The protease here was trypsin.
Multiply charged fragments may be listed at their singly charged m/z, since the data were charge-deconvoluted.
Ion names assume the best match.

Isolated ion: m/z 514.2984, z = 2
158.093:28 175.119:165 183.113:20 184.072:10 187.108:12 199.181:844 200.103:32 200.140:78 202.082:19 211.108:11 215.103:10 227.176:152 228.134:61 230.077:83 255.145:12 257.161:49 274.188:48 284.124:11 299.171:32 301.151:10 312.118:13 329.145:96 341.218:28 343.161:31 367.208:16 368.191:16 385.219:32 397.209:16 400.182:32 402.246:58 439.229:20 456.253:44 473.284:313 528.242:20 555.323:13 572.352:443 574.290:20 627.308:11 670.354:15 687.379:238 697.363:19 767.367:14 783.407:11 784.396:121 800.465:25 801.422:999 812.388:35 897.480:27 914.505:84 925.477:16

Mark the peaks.
158.09  y1-NH3
175.12  y1
187.11  internal-DV-CO
199.18  a2
200.10  internal-AQ
200.14  internal-IN-CO
202.08  internal-ND-CO
215.10  internal-DV
227.18  b2
228.13  internal-IN
230.08  internal-ND
257.16  y2-NH3
274.19  y2
299.17  internal-VAQ
329.15  internal-NDV
341.22  b3
343.16  internal-IND
385.22  y3-NH3
400.18  internal-NDVA
402.25  y3
473.28  y4
572.35  y5
670.35  y6-NH3
687.38  y6
783.41  y7-H2O
784.40  y7-NH3
801.42  y7
897.48  y8-NH3
914.51  y8

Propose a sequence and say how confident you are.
{"LINDVAQVR": "99%"}

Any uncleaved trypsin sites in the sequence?
It has none.